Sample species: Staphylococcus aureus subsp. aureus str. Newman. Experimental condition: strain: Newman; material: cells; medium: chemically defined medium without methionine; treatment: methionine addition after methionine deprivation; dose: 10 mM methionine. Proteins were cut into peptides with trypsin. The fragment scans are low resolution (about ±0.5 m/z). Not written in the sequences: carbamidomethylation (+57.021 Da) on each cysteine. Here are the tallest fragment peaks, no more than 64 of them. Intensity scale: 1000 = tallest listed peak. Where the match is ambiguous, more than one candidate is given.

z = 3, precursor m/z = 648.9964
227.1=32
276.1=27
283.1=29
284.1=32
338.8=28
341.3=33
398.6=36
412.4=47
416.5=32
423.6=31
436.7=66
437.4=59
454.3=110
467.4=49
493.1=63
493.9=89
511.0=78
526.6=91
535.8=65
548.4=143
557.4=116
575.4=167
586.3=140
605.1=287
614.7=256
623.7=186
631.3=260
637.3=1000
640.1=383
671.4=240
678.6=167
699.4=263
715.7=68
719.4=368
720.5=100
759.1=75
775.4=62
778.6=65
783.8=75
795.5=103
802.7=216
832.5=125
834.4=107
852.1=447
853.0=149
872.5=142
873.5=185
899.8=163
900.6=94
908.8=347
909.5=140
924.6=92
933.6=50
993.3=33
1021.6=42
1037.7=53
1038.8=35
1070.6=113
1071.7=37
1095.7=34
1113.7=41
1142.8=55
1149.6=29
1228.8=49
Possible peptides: {"KIDNDLPSETLNDETIK": "secure, 99%"}
Mods: none
Monoisotopic mass: 1943.9688 Da
Share of listed intensity explained: 36%
Backbone bonds with an ion: 8 of 16
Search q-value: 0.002
Source protein: Putative acetyltransferase SAV2555 (SAV2555, Q7A2K9)
Protein's organism: Staphylococcus aureus
Residues the ladder does not order: D3-D5, S8-E9, N12-K17
Ions assigned: 398.6 b(7)^2, 467.4 y(8)^2, 548.4 b(10)-H2O^2, 557.4 b(10)^2, 575.4 y(10)^2, 586.3 b(5), 623.7 y(11)^2, 699.4 b(6), 719.4 y(6), 720.5 y(6) 13C, 783.8 b(14)-H2O^2, 832.5 y(7), 834.4 b(15)-H2O^2, 852.1 y(15)^2, 899.8 b(16)^2 or y(16)-H2O^2, 908.8 y(16)^2, 933.6 y(8), 1113.7 b(10), 1149.6 y(10)